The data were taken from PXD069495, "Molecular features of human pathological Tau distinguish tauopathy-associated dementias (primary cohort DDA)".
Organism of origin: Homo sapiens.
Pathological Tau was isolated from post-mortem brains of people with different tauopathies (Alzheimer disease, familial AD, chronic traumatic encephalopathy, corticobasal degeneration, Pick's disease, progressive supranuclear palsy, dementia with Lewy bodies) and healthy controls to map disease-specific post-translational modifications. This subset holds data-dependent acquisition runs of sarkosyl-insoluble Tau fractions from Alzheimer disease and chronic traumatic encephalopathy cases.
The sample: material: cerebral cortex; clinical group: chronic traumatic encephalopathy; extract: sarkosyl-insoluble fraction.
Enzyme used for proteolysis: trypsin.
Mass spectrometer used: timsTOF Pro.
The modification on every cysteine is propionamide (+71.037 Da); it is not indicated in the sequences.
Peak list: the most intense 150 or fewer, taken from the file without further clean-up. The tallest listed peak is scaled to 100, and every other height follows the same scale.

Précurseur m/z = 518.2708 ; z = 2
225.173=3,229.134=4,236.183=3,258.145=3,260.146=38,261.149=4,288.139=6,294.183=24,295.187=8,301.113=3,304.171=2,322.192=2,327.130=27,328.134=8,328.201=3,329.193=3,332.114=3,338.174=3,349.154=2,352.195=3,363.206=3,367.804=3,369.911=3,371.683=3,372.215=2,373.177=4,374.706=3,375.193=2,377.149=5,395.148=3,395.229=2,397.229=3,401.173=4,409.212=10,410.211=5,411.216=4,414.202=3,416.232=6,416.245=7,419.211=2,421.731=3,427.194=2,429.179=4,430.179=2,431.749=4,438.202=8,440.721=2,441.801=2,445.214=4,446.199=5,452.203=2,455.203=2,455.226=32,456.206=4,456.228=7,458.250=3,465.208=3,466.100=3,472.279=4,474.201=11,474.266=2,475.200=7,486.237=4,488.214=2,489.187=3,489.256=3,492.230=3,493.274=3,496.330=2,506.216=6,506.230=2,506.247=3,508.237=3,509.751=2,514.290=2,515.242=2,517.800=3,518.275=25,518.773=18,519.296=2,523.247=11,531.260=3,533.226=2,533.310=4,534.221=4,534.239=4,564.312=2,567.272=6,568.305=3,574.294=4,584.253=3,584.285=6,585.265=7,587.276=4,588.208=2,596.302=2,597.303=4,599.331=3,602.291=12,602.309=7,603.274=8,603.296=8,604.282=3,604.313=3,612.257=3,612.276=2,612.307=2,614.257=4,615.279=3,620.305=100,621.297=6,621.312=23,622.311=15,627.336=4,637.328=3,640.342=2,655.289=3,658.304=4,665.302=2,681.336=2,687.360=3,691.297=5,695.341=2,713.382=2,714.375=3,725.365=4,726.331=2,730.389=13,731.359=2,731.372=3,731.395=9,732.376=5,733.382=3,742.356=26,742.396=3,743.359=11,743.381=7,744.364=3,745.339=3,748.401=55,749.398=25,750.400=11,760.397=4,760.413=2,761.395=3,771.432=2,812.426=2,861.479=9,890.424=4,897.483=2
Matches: {"CIKPNDFK": "very high"}
Monoisotopic mass: 1034.5219 Da
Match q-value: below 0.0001
Order not fixed by the main ion series: none
Fragment assignments:
y2: 294.183
y3: 409.212
y4: 523.247
y5: 620.305
y6: 748.401
y6^2+: 374.706
y7: 861.479
b2: 288.139
b3: 416.232
b5: 627.336
b6: 742.356
b6^2+: 371.683
b7^2+: 445.214
y4-NH3: 506.216
y5-H2O: 602.291
y5-NH3: 603.274
y6-H2O: 730.389
y6-NH3: 731.372
a2: 260.146
a5: 599.331
prec-NH3^2+: 509.751
int. PND: 327.130
int. NDF: 377.149
int. KPND: 455.226
int. PNDF: 474.201
a2 isotope: 261.149
y2 isotope: 295.187
int. PND isotope: 328.134
int. KPND isotope: 456.228
y5-H2O isotope: 603.296
y5-NH3 isotope: 604.282
y5 isotope: 621.312
y5 2nd isotope: 622.311
y6-H2O isotope: 731.395
b6 isotope: 743.359
b6 2nd isotope: 744.364
y6 isotope: 749.398
y6 2nd isotope: 750.400